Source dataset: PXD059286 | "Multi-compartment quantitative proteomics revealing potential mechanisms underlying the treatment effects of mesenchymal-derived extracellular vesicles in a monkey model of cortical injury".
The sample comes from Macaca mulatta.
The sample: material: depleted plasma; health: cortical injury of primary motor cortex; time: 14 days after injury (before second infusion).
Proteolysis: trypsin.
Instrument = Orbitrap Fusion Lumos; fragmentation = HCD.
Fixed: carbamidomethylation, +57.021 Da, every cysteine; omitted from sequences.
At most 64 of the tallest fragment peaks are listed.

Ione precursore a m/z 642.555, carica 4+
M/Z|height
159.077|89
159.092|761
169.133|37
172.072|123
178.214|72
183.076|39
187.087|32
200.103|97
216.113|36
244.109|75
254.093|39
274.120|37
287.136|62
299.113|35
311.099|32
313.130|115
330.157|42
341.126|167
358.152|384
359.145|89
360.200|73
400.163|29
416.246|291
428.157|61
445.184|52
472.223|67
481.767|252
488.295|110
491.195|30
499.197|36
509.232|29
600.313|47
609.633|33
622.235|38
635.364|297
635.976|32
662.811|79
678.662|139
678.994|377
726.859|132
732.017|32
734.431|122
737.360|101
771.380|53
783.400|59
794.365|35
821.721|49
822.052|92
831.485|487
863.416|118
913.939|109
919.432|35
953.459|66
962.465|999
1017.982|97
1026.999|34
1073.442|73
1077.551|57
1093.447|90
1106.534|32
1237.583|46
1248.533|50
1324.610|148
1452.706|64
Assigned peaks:
  360.200 y3
  488.295 y4
  635.364 y5
  734.431 y6
  831.485 y7
  416.246 y7(2+)
  481.767 y8(2+)
  1077.551 y9
  1237.583 y10
  1324.610 y11
  662.811 y11(2+)
  1452.706 y12
  726.859 y12(2+)
  783.400 y13(2+)
  863.416 y14(2+)
  913.939 y15(2+)
  609.633 y15(3+)
  962.465 y16(2+)
  737.360 y19(3+)
  172.072 b2
  358.152 b3
  445.184 b4
  953.459 y16-18(2+)
  1017.982 y17-17(2+)
  341.126 b3-17
  428.157 b4-17
  499.197 b5-17
  330.157 a3
  159.077 int SA
  200.103 int AQ
  216.113 int GW-28
  244.109 int GW
  274.120 int WS
  287.136 int SAQ
  472.223 int PTCI
  491.195 int KSCD
  159.092 immonium W
Best candidate: NGWSAQPTCIKSCDMPVFKNAR [near certain]
PTMs: only the fixed ones
Molecular formula: C109H171N33O33S3
Theoretical neutral mass: 2566.1879 Da
Observed mass: 2566.191 Da
Stretches of unproven order: N1-G2, A5-Q6, N20-R22